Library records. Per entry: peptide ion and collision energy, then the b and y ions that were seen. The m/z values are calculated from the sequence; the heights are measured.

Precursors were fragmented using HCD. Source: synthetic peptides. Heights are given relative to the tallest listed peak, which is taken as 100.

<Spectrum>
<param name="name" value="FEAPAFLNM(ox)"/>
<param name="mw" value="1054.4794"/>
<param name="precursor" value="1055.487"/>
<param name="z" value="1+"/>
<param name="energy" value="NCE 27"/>
<mz_array>166.053 277.118 280.096 348.155 393.180 445.208 516.245 540.249 663.314 708.339 776.398 779.376 890.441</mz_array>
<intensity_array>7 5 37 13 24 4 15 30 33 100 28 28 6</intensity_array>
<assignment>"y1" "b2" "y2" "b3" "y3" "b4" "b5" "y4" "b6" "y6" "b7" "y7" "b8"</assignment>
</Spectrum>

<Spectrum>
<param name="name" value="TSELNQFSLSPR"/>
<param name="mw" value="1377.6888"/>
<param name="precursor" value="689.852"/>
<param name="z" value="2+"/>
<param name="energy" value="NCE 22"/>
<mz_array>175.119 189.087 272.172 318.130 359.204 431.214 472.288 474.749 531.291 545.257 559.320 595.812 639.328 673.315 706.388 820.384 834.447 907.416 948.490 1020.500 1061.574 1107.532 1190.616 1277.648</mz_array>
<intensity_array>3 16 61 39 93 25 18 4 9 14 68 27 8 19 78 15 48 6 100 14 43 13 20 1</intensity_array>
<assignment>"y1" "b2" "y2" "b3" "y3" "b4" "y4" "y8++" "y9++" "b5" "y5" "y10++" "y11++" "b6" "y6" "b7" "y7" "b8" "y8" "b9" "y9" "b10" "y10" "y11"</assignment>
</Spectrum>

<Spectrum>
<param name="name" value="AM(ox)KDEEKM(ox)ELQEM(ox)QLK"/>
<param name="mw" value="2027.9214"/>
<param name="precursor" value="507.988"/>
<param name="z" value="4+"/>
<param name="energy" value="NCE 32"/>
<mz_array>147.113 219.080 231.604 260.197 268.149 296.126 332.670 347.175 360.647 375.491 388.255 396.700 413.186 424.695 455.872 462.202 498.212 498.887 523.250 535.291 562.734 591.244 604.290 619.276 628.279 653.302 655.328 664.333 683.305 720.287 747.826 784.371 792.392 821.344 841.884 848.382 1124.460</mz_array>
<intensity_array>31 21 2 19 3 2 2 5 2 13 16 2 6 5 3 12 9 2 2 47 100 10 2 31 14 4 1 75 7 14 5 4 28 2 1 13 1</intensity_array>
<assignment>"y1" "b2" "b4++" "y2" "y4++" "b5++" "y5++" "b3" "b6++" "b9+++" "y3" "y6++" "b10+++" "b7++" "b11+++" "b4" "b8++" "b12+++" "y12+++" "y4" "b9++" "b5" "y14+++" "b10++" "b15+++" "y15+++" "y10++" "y5" "b11++" "b6" "b12++" "y12++" "y6" "b13++" "y13++" "b7" "b9"</assignment>
</Spectrum>

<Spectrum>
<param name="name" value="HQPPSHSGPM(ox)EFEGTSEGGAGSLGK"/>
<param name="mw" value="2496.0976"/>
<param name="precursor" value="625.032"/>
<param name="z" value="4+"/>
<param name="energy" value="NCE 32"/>
<mz_array>147.113 204.134 266.125 266.658 295.169 317.218 323.680 342.664 358.159 363.178 386.180 401.173 404.250 414.691 431.717 461.272 463.217 482.241 512.218 532.309 536.735 545.900 547.262 589.330 601.256 646.352 674.791 684.321 739.312 767.823 771.353 775.394 818.346 861.862 862.427 963.474 983.405 1019.445 1020.496 1047.435 1149.538</mz_array>
<intensity_array>4 20 98 1 2 11 1 2 2 1 3 6 7 6 2 29 1 2 2 13 13 1 2 25 42 100 19 4 19 17 3 25 6 2 20 3 1 3 7 3 3</intensity_array>
<assignment>"y1" "y2" "b2" "y6++" "y7++" "y3" "y8++" "b6++" "b10+++" "b3" "b7++" "b11+++" "y4" "b8++" "y10++" "y5" "b9++" "y11++" "b14+++" "y6" "b10++" "b15+++" "b5" "y7" "b11++" "y8" "b12++" "b6" "b13++" "b14++" "b7" "y9" "b15++" "b16++" "y10" "y11" "b19++" "y21++" "y12" "b21++" "y13"</assignment>
</Spectrum>

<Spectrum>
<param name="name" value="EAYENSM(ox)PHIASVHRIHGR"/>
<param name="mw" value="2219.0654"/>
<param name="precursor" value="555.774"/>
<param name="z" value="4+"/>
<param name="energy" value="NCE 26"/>
<mz_array>175.119 201.087 364.150 428.246 460.597 509.609 516.794 538.620 573.336 576.634 619.648 641.866 674.003 690.392 697.682 763.910 775.443 807.426 864.447</mz_array>
<intensity_array>2 12 3 4 17 8 5 47 5 100 75 2 51 45 4 4 2 6 2</intensity_array>
<assignment>"y1" "b2" "b3" "y11+++" "y12+++" "y13+++" "y9++" "y14+++" "y10++" "y15+++" "y16+++" "y11++" "y17+++" "y12++" "y18+++" "y13++" "y6" "y14++" "y15++"</assignment>
</Spectrum>

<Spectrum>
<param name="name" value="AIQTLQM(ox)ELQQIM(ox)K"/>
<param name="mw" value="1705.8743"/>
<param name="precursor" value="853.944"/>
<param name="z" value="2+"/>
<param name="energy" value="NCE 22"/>
<mz_array>147.113 185.128 294.148 313.187 407.232 414.235 527.319 535.291 590.789 647.331 655.377 663.349 697.855 761.884 776.433 802.413 818.426 905.476 931.455 1044.539 1052.511 1172.598 1180.570 1293.654 1300.657 1394.702 1413.741 1522.760 1560.776</mz_array>
<intensity_array>24 21 90 51 56 48 39 73 7 7 18 52 20 100 23 17 5 28 18 27 43 27 82 22 21 38 22 3 10</intensity_array>
<assignment>"y1" "b2" "y2" "b3" "y3" "b4" "b5" "y4" "y9++" "y10++" "b6" "y5" "y11++" "y12++" "y6" "b7" "y13++" "y7" "b8" "b9" "y8" "b10" "y9" "y10" "b11" "y11" "b12" "y12" "b13"</assignment>
</Spectrum>

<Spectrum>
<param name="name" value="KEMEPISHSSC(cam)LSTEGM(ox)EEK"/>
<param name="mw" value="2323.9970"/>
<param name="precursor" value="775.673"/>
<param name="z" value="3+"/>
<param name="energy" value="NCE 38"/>
<mz_array>147.113 258.145 276.155 389.185 405.198 476.731 518.228 520.247 552.233 563.763 609.255 615.281 643.779 728.365 738.297 815.397 839.345 904.396 926.377 952.456 1034.437 1039.461 1286.550 1373.556</mz_array>
<intensity_array>55 100 39 21 24 24 42 24 18 9 61 9 15 21 24 48 27 24 58 18 6 18 21 18</intensity_array>
<assignment>"y1" "b2" "y2" "b3" "y3" "b8++" "b4" "b9++" "y4" "b10++" "y5" "b5" "b11++" "b6" "y6" "b7" "y7" "y16++" "y8" "b8" "y18++" "y9" "b11" "y12"</assignment>
</Spectrum>